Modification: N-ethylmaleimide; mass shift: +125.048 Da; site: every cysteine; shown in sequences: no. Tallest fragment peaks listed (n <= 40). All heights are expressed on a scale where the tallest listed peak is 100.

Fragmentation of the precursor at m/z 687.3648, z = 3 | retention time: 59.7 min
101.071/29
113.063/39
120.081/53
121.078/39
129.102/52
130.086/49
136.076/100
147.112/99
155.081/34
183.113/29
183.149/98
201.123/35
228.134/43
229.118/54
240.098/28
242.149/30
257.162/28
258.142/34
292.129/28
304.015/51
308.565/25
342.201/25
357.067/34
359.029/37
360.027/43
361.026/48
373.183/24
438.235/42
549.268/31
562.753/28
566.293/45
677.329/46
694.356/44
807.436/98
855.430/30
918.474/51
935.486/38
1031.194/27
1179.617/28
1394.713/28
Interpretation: LDLNPIGTGPFQLQQYQK - confident, 99%
Mods: none | Formula: C94H146N24O28 | Calculated monoisotopic mass: 2059.0738 Da | Precursor mass error: -0.6 ppm | Share of listed intensity explained: 66% | Bond coverage: 10 of 17 | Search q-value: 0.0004 | Taxon: Escherichia coli | Measured neutral mass: 2059.073 Da | Order not fixed by the main ion series: L1-D2, N4-I6, G7-G9, P10-F11, Y16-Q17
Marked peaks: [(101.071, "immonium Q"), (120.081, "immonium F"), (129.102, "y1-H2O"), (130.086, "y1-NH3"), (136.076, "immonium Y"), (147.112, "y1"), (155.081, "internal GP"), (201.123, "a2"), (228.134, "internal LN"), (229.118, "b2"), (242.149, "internal QL"), (257.162, "y2-H2O"), (258.142, "y2-NH3"), (292.129, "internal QY"), (342.201, "b3"), (438.235, "y3"), (549.268, "y4-NH3"), (566.293, "y4"), (677.329, "y5-NH3"), (694.356, "y5"), (807.436, "y6"), (918.474, "y7-NH3"), (935.486, "y7"), (1179.617, "y9"), (1394.713, "y12")]

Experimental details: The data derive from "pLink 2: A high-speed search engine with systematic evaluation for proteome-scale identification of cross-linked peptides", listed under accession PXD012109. The sample was taken from Escherichia coli. Sample conditions: material: periplasmic proteins; medium: M9 medium; mixed: unlabeled and 15N-labeled cells; fraction: 7. Proteins were subjected to digestion with trypsin. The measurements used Q Exactive as the mass spectrometer and HCD for fragmentation.